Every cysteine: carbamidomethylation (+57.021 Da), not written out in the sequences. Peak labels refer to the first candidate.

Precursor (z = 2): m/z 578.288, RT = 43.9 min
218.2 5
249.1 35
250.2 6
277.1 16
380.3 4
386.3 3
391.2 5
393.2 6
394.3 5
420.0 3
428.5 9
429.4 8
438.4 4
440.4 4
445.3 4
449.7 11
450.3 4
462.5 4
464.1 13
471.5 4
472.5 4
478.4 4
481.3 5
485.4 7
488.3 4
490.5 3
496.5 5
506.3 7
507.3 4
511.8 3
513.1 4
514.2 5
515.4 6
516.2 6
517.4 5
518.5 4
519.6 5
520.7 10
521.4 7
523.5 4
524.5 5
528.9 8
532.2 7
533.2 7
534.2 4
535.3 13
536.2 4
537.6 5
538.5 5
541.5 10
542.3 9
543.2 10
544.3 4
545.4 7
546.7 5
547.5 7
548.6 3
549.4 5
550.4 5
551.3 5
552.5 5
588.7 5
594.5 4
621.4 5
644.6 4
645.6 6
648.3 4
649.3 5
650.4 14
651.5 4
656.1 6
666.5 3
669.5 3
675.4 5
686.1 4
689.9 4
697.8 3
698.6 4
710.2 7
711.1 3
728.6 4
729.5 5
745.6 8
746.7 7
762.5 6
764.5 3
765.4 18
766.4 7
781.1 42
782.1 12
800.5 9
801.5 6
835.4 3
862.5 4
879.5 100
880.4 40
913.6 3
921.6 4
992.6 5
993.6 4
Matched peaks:
218.2,y2 +AK
464.1,y4 +FV
535.3,y5 +A
650.4,y6 +D
765.4,y7 +D
879.5,y8 +N
277.1,b2 +YL
391.2,b3 +N
506.3,b4 +D
249.1,a2
536.2,y5 13C
651.5,y6 13C
766.4,y7 13C
880.4,y8 13C
Match: YLNDDAFVAK
Conf.: 99%
Runners-up: none close
Modified residues: none; Formula: C53H78N12O17; Monoisotopic mass: 1154.5608 Da; Explained intensity: 36%; Bonds covered: 6 of 9; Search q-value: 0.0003; Protein: Uncharacterized protein (TCDM_06825, V5BFQ6); Observed mass: 1154.561 Da; Stretches of unproven order: Y1-L2, F7-V8, A9-K10

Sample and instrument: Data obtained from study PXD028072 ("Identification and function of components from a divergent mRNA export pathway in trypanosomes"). The material is from Trypanosoma cruzi Dm28c. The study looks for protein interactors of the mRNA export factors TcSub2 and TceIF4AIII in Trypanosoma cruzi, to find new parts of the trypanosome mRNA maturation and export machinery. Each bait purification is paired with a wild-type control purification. Experimental condition: strain: Dm28c; genotype: wild type. Digestion was done with trypsin. Mass spectrometer used: LTQ Orbitrap XL ETD. Fragment tolerance: 0.5 m/z.